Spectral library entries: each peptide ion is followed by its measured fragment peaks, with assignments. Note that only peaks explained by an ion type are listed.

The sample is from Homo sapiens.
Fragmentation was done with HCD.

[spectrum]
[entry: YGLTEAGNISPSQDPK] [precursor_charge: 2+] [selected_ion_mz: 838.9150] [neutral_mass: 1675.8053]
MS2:
(244.167,100%) = y2,(1042.526,100%) = y10,(428.181,99%) = internal PSQD,
(758.375,96%) = y7,(671.341,94%) = y6,(1113.550,90%) = y11,
(871.446,26%) = y8,(617.285,23%) = b6-H2O,(985.506,23%) = y9,
(417.215,20%) = b4-H2O,(226.156,20%) = y2-H2O,(672.336,19%) = y13(2+),
(546.257,16%) = b5-H2O,(221.093,16%) = b2,(334.178,15%) = b3,
(789.340,15%) = b8-NH3,(129.102,14%) = y1-H2O,(201.088,13%) = internal EA,
(136.076,11%) = imm Y,(302.134,10%) = internal TEA,(147.113,10%) = y1
Probability correct: 99%

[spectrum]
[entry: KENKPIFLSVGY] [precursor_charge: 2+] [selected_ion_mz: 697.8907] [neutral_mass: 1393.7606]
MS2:
(239.104,100%) = y2,(970.573,61%) = b8,(500.284,60%) = b4,
(182.082,60%) = y1,(120.081,58%) = imm F,(129.103,45%) = internal VG-CO,
(233.166,43%) = internal IF-CO,(1057.609,42%) = b9,(710.423,36%) = b6,
(159.113,36%) = internal SV-CO,(136.076,30%) = imm Y,(358.213,30%) = internal PIF,
(857.491,30%) = b7,(187.108,27%) = internal SV,(338.172,25%) = y3,
(529.308,24%) = b9(2+),(520.302,23%) = b9-H2O(2+),(183.150,22%) = internal PI-CO,
(1156.673,21%) = b10,(261.161,20%) = internal IF,(471.298,19%) = internal PIFL,
(211.145,19%) = internal PI,(240.135,18%) = b2-H2O,(330.182,16%) = internal FLS-H2O,
(569.837,15%) = b10-H2O(2+),(372.188,13%) = b3,(1039.597,13%) = b9-H2O,
(429.251,13%) = b7(2+),(425.202,13%) = y4,(1213.693,12%) = b11,
(578.842,12%) = b10(2+),(953.553,12%) = b8-NH3,(243.147,12%) = internal NK,
(682.428,11%) = a6,(226.119,10%) = internal SVG-H2O,(244.129,10%) = internal SVG,
(355.162,10%) = b3-NH3,(607.355,10%) = b11(2+),(348.195,9%) = internal FLS,
(558.332,9%) = internal PIFLS,(157.098,8%) = internal VG
Probability correct: 99%

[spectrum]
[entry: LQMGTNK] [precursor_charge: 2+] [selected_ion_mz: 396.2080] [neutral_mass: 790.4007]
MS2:
(550.268,100%) = y5,(661.303,39%) = y6-NH3,(242.151,28%) = b2,
(419.228,28%) = y4,(225.124,19%) = b2-NH3,(261.157,17%) = y2,
(678.329,17%) = y6,(330.661,11%) = y6-H2O(2+),(129.104,10%) = y1-H2O,
(532.259,6%) = y5-H2O,(660.321,5%) = y6-H2O,(404.160,5%) = internal MGTN,
(401.220,5%) = y4-H2O,(244.130,5%) = y2-NH3,(147.115,4%) = y1,
(362.207,4%) = y3,(189.070,3%) = internal MG,(533.247,3%) = y5-NH3,
(130.088,3%) = y1-NH3
Probability correct: 99%

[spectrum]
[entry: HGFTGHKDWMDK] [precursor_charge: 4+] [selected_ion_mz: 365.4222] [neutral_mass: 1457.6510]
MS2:
(110.072,100%) = imm H,(195.089,56%) = b2,(262.141,39%) = y2,
(129.103,36%) = y1-H2O,(324.146,32%) = b3-H2O,(147.113,27%) = y1,
(342.157,25%) = b3,(130.087,25%) = y1-NH3,(120.081,25%) = imm F,
(393.182,21%) = y3,(159.092,21%) = imm W,(500.227,19%) = b5,
(213.101,14%) = b6(3+),(425.194,14%) = b4-H2O,(167.094,11%) = a2,
(440.709,11%) = b8(2+),(822.385,11%) = y6,(480.223,10%) = y7(2+),
(694.288,9%) = y5,(244.130,9%) = y2-H2O,(482.217,9%) = b5-H2O,
(579.262,8%) = y4,(245.114,7%) = y2-NH3,(508.736,7%) = y8(2+),
(314.162,6%) = a3,(383.193,6%) = b7(2+),(320.486,6%) = y7(3+),
(431.704,6%) = b8-H2O(2+),(637.290,6%) = b6,(472.231,5%) = a5,
(302.114,5%) = internal DW,(533.750,5%) = b9(2+),(559.261,4%) = y9(2+),
(266.162,4%) = internal HK
Probability correct: 99%